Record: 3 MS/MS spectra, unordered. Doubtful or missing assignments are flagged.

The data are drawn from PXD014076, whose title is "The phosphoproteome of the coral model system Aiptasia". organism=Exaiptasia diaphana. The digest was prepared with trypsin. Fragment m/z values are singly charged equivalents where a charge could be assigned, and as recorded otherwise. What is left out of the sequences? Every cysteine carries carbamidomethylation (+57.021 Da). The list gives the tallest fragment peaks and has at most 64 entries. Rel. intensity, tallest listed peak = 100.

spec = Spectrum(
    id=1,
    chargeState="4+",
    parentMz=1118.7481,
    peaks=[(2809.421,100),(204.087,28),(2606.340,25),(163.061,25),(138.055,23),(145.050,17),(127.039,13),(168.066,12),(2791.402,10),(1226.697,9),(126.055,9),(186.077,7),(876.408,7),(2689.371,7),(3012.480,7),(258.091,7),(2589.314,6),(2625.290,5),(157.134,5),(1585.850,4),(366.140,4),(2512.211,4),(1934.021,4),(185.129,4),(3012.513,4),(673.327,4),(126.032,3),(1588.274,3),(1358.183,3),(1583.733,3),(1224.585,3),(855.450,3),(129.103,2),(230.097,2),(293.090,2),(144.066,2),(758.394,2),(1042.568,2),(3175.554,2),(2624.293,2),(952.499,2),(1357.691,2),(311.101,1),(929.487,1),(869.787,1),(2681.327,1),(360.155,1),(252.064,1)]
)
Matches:
1. ALLGASFRPEALPFDYGKPGNN(+1864.63)GSK picked at isotope +1 - 90%
Peaks accounted for: y1-H2O = 129.103; ox HexNAc fragment = 138.055; ox HexNAc fragment = 144.066; a2 = 157.134; ox HexNAc-2H2O = 168.066; b2 = 185.129; ox HexNAc-H2O = 186.077; ox HexNAc = 204.087; internal-PFD = 360.155; ox HexHexNAc = 366.140; y7 = 673.327; b10 = 1042.568; b12 = 1226.697; b15 = 1585.850; b18 = 1934.021; Y0 = 2606.340; Y1 = 2809.421; Y2 = 3012.480

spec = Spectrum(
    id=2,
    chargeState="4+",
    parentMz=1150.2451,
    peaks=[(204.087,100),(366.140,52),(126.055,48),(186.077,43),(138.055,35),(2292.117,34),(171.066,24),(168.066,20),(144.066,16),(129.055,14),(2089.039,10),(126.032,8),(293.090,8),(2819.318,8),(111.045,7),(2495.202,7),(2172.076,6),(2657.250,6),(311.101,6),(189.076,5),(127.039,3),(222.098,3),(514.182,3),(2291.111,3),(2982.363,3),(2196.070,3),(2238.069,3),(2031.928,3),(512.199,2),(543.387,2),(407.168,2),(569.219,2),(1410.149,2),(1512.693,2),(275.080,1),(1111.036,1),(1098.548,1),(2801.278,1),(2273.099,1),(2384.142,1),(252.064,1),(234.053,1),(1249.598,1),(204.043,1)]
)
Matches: unassigned

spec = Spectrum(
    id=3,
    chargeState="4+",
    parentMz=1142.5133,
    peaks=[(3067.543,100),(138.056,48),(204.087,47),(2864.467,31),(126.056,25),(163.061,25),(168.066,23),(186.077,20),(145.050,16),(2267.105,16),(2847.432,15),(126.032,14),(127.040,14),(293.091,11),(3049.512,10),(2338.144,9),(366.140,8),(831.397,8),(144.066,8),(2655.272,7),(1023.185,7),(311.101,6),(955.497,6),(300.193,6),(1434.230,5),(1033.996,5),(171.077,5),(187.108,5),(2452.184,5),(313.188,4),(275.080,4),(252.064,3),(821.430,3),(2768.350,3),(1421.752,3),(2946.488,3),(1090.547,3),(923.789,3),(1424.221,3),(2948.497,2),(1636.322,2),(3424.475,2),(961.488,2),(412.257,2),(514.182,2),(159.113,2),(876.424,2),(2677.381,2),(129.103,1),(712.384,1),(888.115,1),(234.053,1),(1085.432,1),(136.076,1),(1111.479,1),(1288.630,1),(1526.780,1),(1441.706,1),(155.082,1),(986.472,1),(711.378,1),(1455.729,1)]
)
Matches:
1. SVLIN(+1702.58)ASIHEYTDYTQVSSPITNRR - 90%
Peaks accounted for: immonium Y = 136.076; ox HexNAc fragment = 138.056; ox HexNAc fragment = 144.066; a2 = 159.113; ox HexNAc-2H2O = 168.066; ox HexNAc-H2O = 186.077; b2 = 187.108; ox HexNAc = 204.087; b3 = 300.193; ox HexHexNAc = 366.140; internal-LINA = 412.257; y12 2+ = 711.378; Y0 3+ = 955.497; Y1 3+ = 1023.185; y17 2+ = 1033.996; y18 2+ = 1090.547; y12 = 1421.752; y19 = 2267.105; y20 = 2338.144; y21 = 2452.184; Y0 = 2864.467; Y1 = 3067.543